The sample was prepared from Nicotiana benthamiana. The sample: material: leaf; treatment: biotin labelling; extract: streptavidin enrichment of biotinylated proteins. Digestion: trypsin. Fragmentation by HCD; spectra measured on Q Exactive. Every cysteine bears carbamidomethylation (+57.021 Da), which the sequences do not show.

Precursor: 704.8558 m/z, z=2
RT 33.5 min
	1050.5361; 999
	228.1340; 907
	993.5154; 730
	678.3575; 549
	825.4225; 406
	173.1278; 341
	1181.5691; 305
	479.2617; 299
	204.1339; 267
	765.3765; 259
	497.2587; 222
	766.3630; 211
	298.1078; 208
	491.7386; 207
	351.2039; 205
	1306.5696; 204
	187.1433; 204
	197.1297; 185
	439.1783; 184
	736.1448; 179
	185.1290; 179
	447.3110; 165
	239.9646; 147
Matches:
1. LNMGPAFAQGAFGK: 99%
PTMs: none
Molecular formula: C64H97N17O17S
Theoretical neutral mass: 1407.6969 Da
Bonds covered: 8 of 13
Stretches of unproven order: L1-N2, P5-A6, A8-Q9, G10-A11, G13-K14
Ion assignments:
	1050.5361; 999 "y11"
	228.1340; 907 "b2"
	993.5154; 730 "y10"
	678.3575; 549 "y7"
	825.4225; 406 "y8"
	173.1278; 341 "none"
	1181.5691; 305 "y12"
	479.2617; 299 "y5"
	204.1339; 267 "y2"
	765.3765; 259 "none"
	497.2587; 222 "y10 2+"
	766.3630; 211 "none"
	298.1078; 208 "none"
	491.7386; 207 "none"
	351.2039; 205 "y3"
	1306.5696; 204 "none"
	187.1433; 204 "none"
	197.1297; 185 "none"
	439.1783; 184 "none"
	736.1448; 179 "none"
	185.1290; 179 "none"
	447.3110; 165 "none"
	239.9646; 147 "none"